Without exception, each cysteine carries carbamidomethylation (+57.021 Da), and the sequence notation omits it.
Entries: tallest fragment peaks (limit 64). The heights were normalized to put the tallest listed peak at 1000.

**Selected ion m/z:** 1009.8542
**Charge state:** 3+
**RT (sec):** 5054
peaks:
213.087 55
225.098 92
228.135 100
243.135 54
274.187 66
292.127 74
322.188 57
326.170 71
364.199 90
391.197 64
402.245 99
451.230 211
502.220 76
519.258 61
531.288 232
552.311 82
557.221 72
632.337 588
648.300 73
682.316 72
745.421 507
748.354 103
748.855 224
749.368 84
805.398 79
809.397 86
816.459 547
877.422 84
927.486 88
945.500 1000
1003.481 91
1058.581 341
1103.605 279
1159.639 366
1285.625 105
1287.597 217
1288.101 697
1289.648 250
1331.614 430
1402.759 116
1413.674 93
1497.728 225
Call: LNYQYTDDKATVTLLETLEALTEQVR
Estimated probability: 99%
Chemical formula: C133H215N33O47 | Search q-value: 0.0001
Peak identities: 945.500 y8; 632.337 y5; 816.459 y7; 745.421 y6; 1159.639 y10; 1058.581 y9; 531.288 y4; 748.855 b13-NH3^2; 748.354 b13-H2O^2; 228.135 b2; 402.245 y3; 927.486 y8-H2O; 805.398 b14-NH3^2; 292.127 internal YQ; 648.300 b11-H2O^2; 682.316 b5; 274.187 y2; 391.197 b3; 519.258 b4; 243.135 internal LE

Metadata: Digestion of the proteins employed trypsin. Spectra from Q Exactive HF, fragmentation method HCD.